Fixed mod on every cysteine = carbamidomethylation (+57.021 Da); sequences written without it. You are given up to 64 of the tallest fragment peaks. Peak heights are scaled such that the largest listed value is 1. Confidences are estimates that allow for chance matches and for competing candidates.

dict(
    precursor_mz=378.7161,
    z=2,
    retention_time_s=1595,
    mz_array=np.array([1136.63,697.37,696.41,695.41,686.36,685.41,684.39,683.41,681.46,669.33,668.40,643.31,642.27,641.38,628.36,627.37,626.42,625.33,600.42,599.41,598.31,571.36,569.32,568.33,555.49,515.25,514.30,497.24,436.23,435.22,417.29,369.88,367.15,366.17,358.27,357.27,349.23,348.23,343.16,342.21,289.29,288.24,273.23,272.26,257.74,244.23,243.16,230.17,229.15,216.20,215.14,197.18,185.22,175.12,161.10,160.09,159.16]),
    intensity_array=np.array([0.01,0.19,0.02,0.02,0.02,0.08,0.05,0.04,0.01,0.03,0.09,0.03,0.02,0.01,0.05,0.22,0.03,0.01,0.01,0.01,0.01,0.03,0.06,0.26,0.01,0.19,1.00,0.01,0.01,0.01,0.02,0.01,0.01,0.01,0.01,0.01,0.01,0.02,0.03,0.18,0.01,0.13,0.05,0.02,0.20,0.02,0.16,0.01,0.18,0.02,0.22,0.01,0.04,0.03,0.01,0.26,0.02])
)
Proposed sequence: INGDPLK
P(correct): 35%
Lower-ranked matches: LANPAGGR at M+1, 30%
Neutral mass: 755.418 Da
Peak labels (top candidate): y2-NH3 (243.16); c5 (514.30); y6-NH3 (626.42); z6 or c6 (627.37); y6 (643.31)

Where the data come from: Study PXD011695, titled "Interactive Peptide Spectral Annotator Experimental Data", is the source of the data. Species listed for the study: Saccharomyces cerevisiae and Mus musculus. Conditions of this sample: method: EThcD fragmentation. Proteolytic enzyme: trypsin. Fragmentation = EThcD. Fragments were measured at unit resolution, so match them within 0.5 m/z.